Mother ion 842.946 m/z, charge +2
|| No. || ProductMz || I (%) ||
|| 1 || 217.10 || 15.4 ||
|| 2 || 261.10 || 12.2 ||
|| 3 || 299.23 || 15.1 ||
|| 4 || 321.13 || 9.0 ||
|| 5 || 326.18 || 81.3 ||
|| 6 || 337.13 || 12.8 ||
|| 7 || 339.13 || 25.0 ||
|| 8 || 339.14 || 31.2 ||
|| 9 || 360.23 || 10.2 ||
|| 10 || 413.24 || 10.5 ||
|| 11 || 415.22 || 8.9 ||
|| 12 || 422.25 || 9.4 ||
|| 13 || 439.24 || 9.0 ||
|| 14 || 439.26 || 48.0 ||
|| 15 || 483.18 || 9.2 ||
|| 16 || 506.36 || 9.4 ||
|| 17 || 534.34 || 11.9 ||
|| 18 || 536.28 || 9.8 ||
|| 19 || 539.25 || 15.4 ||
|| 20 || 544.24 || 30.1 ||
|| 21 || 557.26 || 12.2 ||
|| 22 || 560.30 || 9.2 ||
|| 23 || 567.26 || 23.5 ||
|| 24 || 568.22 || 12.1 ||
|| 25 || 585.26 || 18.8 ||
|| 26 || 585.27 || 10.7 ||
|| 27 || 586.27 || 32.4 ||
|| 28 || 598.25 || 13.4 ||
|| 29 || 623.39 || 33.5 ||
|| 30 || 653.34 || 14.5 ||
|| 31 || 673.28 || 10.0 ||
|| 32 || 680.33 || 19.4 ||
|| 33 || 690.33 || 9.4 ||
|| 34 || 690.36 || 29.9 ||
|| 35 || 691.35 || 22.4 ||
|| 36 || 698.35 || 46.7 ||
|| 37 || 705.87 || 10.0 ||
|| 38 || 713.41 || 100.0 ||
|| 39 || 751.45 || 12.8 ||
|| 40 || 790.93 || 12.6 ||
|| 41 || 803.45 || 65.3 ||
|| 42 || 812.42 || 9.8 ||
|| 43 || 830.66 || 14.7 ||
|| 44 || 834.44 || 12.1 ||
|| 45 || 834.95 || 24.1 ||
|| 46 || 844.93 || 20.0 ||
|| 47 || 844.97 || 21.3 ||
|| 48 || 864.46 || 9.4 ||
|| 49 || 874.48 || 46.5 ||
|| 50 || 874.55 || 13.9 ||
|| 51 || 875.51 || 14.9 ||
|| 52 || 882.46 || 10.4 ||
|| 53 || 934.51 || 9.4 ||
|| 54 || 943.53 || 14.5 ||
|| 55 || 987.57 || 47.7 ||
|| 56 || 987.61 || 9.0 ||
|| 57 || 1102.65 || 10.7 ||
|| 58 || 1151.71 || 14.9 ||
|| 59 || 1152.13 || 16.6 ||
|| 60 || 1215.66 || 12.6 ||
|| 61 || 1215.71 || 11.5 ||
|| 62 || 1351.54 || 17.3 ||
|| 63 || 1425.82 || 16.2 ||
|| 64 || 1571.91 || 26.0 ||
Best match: D(+57.02)SPLDIIAINDTGGVK
Confidence: uncertain
Next best: (+57.02)-DSPLDIIAINDTGGVK - outside chance
Neutral mass: 1683.877 Da
Peak labels under the best match: internal-PLD (326.18) | b3-H2O (339.13) | y4 (360.23) | internal-DIIA (413.24) | internal-PLDI (439.26) | b5-H2O (567.26) | b5 (585.26) | b6-H2O (680.33) | y7 (690.33) | b6 (698.35) | y14(2+) (713.41) | y8 (803.45) | p-NH3(2+) (834.44) | b8-H2O (864.46) | y9 (874.48) | b8 (882.46) | y10 (987.57) | y12 (1215.66) | y14 (1425.82)

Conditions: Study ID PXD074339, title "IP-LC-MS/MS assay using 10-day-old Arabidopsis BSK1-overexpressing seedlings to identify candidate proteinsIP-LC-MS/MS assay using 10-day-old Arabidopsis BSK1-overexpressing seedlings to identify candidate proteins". Biological source: Arabidopsis thaliana. The sample: material: seedlings; time: 10 days; extract: anti-GFP immunoprecipitation. Digestion of the proteins employed trypsin. Spectra from timsTOF Pro, fragmentation method CID.